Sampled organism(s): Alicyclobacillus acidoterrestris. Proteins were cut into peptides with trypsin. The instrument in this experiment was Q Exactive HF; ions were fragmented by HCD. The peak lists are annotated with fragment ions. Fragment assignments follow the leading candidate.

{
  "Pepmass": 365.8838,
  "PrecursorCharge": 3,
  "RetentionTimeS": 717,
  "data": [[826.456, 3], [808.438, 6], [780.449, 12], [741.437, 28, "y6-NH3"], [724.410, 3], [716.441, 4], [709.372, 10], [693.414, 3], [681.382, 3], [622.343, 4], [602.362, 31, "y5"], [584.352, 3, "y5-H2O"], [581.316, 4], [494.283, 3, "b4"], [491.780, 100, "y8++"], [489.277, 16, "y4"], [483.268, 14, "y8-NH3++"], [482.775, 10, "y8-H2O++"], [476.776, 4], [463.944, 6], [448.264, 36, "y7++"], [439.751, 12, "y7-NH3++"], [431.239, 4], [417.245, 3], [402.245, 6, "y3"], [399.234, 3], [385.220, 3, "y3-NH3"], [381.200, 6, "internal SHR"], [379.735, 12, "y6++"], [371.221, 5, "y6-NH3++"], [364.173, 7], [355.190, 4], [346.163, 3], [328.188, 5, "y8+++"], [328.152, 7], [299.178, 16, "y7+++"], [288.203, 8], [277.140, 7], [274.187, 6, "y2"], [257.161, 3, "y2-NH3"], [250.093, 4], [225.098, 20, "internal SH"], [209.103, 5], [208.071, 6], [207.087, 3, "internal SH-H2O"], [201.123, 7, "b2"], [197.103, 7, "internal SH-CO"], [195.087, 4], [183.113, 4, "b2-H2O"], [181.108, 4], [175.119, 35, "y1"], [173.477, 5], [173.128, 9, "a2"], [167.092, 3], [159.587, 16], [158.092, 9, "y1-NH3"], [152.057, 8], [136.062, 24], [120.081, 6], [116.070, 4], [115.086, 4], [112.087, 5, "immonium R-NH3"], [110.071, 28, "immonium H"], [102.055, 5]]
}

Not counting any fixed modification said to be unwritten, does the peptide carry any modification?
None.

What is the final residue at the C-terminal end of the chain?
Residue: arginine (R).

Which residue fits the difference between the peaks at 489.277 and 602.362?
A difference of 113.085 is observed; it matches leucine or isoleucine (L/I), residue mass 113.084.

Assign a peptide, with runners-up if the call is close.
LSHRLSQVR
Est. probability: 0.99